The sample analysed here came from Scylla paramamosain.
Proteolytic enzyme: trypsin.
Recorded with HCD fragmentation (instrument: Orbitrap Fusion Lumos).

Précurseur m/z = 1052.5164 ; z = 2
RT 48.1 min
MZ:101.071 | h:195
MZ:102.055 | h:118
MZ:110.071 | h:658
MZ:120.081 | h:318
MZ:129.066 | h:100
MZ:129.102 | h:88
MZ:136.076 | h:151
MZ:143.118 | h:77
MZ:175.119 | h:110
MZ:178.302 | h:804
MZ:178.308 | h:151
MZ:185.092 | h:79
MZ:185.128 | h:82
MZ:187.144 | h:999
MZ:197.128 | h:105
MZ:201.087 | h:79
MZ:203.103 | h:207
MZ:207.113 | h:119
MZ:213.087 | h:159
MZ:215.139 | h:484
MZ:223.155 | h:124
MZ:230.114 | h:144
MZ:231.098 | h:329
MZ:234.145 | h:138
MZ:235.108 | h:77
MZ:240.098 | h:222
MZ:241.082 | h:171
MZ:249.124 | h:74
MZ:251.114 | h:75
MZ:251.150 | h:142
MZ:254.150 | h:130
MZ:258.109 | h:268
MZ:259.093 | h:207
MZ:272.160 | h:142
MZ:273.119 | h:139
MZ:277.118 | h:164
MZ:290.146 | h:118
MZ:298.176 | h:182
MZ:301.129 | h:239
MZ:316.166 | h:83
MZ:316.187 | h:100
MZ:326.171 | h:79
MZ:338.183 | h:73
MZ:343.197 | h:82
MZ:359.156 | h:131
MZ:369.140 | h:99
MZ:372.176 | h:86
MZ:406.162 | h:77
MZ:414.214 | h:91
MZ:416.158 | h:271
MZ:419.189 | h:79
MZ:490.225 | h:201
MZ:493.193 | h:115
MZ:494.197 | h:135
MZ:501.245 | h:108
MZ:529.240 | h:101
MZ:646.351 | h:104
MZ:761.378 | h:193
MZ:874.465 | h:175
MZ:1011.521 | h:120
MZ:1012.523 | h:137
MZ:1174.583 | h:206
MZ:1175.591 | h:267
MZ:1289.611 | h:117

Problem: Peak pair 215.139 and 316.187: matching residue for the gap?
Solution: The two peaks differ by 101.048; this matches threonine (T), residue mass 101.048.

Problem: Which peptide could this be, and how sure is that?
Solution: TLTEQEIDYHLSAIAERD (confident)

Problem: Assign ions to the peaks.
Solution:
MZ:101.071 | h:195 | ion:imm Q
MZ:102.055 | h:118 | ion:imm E
MZ:110.071 | h:658 | ion:imm H
MZ:120.081 | h:318 | ion:unassigned
MZ:129.066 | h:100 | ion:unassigned
MZ:129.102 | h:88 | ion:unassigned
MZ:136.076 | h:151 | ion:imm Y
MZ:143.118 | h:77 | ion:unassigned
MZ:175.119 | h:110 | ion:unassigned
MZ:178.302 | h:804 | ion:unassigned
MZ:178.308 | h:151 | ion:unassigned
MZ:185.092 | h:79 | ion:unassigned
MZ:185.128 | h:82 | ion:unassigned
MZ:187.144 | h:999 | ion:a2
MZ:197.128 | h:105 | ion:b2-H2O
MZ:201.087 | h:79 | ion:unassigned
MZ:203.103 | h:207 | ion:unassigned
MZ:207.113 | h:119 | ion:unassigned
MZ:213.087 | h:159 | ion:unassigned
MZ:215.139 | h:484 | ion:b2
MZ:223.155 | h:124 | ion:unassigned
MZ:230.114 | h:144 | ion:unassigned
MZ:231.098 | h:329 | ion:unassigned
MZ:234.145 | h:138 | ion:unassigned
MZ:235.108 | h:77 | ion:unassigned
MZ:240.098 | h:222 | ion:unassigned
MZ:241.082 | h:171 | ion:unassigned
MZ:249.124 | h:74 | ion:unassigned
MZ:251.114 | h:75 | ion:unassigned
MZ:251.150 | h:142 | ion:unassigned
MZ:254.150 | h:130 | ion:internal LSA-H2O
MZ:258.109 | h:268 | ion:unassigned
MZ:259.093 | h:207 | ion:unassigned
MZ:272.160 | h:142 | ion:internal LSA
MZ:273.119 | h:139 | ion:y2-NH3
MZ:277.118 | h:164 | ion:unassigned
MZ:290.146 | h:118 | ion:y2
MZ:298.176 | h:182 | ion:b3-H2O
MZ:301.129 | h:239 | ion:unassigned
MZ:316.166 | h:83 | ion:unassigned
MZ:316.187 | h:100 | ion:b3
MZ:326.171 | h:79 | ion:unassigned
MZ:338.183 | h:73 | ion:internal HLS
MZ:343.197 | h:82 | ion:internal SAIA
MZ:359.156 | h:131 | ion:internal TEQ
MZ:369.140 | h:99 | ion:unassigned
MZ:372.176 | h:86 | ion:unassigned
MZ:406.162 | h:77 | ion:unassigned
MZ:414.214 | h:91 | ion:internal YHL
MZ:416.158 | h:271 | ion:internal DYH
MZ:419.189 | h:79 | ion:y3
MZ:490.225 | h:201 | ion:y4
MZ:493.193 | h:115 | ion:unassigned
MZ:494.197 | h:135 | ion:unassigned
MZ:501.245 | h:108 | ion:internal YHLS
MZ:529.240 | h:101 | ion:internal IDYH
MZ:646.351 | h:104 | ion:unassigned
MZ:761.378 | h:193 | ion:y7
MZ:874.465 | h:175 | ion:y8
MZ:1011.521 | h:120 | ion:y9
MZ:1012.523 | h:137 | ion:y9 isotope
MZ:1174.583 | h:206 | ion:y10
MZ:1175.591 | h:267 | ion:y10 isotope
MZ:1289.611 | h:117 | ion:y11

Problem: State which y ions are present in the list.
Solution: y2, y3, y4, y7, y8, y9, y10 and y11.